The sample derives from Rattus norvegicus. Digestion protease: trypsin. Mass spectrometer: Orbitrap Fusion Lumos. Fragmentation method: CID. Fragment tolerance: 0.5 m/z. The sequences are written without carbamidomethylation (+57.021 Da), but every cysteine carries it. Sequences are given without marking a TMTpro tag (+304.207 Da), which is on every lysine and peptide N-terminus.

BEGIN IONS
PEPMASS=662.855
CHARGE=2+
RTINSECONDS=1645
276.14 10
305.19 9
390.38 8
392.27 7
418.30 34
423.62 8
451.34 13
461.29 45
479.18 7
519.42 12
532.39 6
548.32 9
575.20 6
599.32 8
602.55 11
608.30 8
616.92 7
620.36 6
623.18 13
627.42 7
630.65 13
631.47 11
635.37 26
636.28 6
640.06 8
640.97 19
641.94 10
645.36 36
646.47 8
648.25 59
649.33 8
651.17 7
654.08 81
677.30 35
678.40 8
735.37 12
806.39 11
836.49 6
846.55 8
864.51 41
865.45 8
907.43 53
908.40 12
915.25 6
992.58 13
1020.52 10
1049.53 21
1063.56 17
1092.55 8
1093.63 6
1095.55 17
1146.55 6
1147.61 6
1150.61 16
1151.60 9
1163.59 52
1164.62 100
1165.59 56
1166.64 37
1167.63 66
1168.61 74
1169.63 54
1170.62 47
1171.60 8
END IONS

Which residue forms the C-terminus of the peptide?
Arginine, written R.

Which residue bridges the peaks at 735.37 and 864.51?
Peak-to-peak difference 129.14; matches glutamate (E), residue mass 129.04.

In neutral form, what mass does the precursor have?
Evaluating 2 × (m/z − 1.00728) gives 1323.695 Da.

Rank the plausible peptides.
LTESEQASR
Confidence: almost certain

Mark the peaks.
390.38 a1
418.30 b1
461.29 y4
519.42 b2
620.36 a3
654.08 prec-H2O++
677.30 y6
678.40 y6 isotope
735.37 b4
806.39 y7
836.49 a5
846.55 b5-H2O
864.51 b5
865.45 b5 isotope
907.43 y8
908.40 y8 isotope
992.58 b6
1063.56 b7
1150.61 b8
1151.60 b8 isotope

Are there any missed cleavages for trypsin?
None were missed.

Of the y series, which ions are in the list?
y4, y6, y7 and y8.

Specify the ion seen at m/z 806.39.
What appears at m/z 806.39 is y7, namely the last 7 residues (ESEQASR), charge 1+.

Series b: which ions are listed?
b1, b2, b4, b5, b6, b7 and b8.